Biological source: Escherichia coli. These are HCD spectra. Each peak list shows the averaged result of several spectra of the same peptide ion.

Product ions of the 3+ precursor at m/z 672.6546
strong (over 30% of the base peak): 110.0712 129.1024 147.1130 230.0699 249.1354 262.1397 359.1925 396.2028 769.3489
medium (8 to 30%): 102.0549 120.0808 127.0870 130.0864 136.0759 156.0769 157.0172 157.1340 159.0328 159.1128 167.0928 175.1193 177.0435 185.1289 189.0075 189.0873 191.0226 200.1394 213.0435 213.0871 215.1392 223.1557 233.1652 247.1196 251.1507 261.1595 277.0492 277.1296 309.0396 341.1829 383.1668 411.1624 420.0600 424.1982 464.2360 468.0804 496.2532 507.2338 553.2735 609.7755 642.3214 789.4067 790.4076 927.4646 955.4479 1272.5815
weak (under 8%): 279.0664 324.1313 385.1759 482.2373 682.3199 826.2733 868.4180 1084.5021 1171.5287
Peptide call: M(ox)AKHLFTSESVSEGHPDK
Chance of being right: 98%
Other contenders: none
Molecular formula: C86H134N24O30S
Theoretical neutral mass: 2014.9418 Da
Share of listed intensity explained: 44%
From protein: S-adenosylmethionine synthase (metK, P0A817)
Organism: Escherichia coli
Identified fragments: imm(E) at 102.0549 | imm(H) at 110.0712 | imm(F) at 120.0808 | y1-H2O at 129.1024 | y1-NH3 at 130.0864 | y1 at 147.1130 | y2 at 262.1397 | int(EGH) at 324.1313 | y3-H2O at 341.1829 | y3 at 359.1925 | y7²⁺ at 385.1759 | int(SEGH) at 411.1624 | y4 at 496.2532 | y5 at 553.2735 | y6 at 682.3199 | y7 at 769.3489 | y8 at 868.4180 | y9 at 955.4479 | y10 at 1084.5021 | y11 at 1171.5287 | y12 at 1272.5815